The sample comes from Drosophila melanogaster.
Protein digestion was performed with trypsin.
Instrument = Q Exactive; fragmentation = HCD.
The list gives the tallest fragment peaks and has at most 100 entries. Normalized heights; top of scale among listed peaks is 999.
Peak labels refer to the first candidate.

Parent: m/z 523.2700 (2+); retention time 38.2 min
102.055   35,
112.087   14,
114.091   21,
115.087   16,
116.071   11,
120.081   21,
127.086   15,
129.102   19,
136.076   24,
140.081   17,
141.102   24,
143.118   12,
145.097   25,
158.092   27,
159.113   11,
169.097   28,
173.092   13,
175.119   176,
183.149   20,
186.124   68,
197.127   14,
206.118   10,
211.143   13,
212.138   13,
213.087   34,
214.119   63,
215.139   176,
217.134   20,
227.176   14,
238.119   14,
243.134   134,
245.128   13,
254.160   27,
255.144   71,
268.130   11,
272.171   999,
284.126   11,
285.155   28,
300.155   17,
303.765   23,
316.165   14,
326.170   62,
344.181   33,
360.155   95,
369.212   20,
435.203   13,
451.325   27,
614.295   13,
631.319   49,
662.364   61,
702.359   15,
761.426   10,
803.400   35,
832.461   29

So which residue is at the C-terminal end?
Arginine, i.e. R.

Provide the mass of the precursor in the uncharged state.
Result 1044.525 Da; calc: (m/z − 1.00728) × 2.

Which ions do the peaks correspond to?
y1 +R	175.119
y2 +P	272.171
y5 +PFD	631.319
y5(2+)	316.165
y6 +A	702.359
y7 +T	803.400
b2 +LE	243.134
b3 +T	344.181
y1-NH3	158.092
y2-H2O	254.160
y2-NH3	255.144
y5-NH3	614.295
b3-H2O	326.170
a2	215.139
int. AP-CO	141.102
int. TA-CO	145.097
int. AP	169.097
int. TA	173.092
int. DP	213.087
int. PF-CO	217.134
int. PF	245.128
int. PFD	360.155
imm E	102.055
imm R-NH3	112.087
imm F	120.081

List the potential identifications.
1. LETAPFDPR 99%

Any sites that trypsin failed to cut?
Zero missed sites.

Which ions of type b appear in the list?
b2 and b3.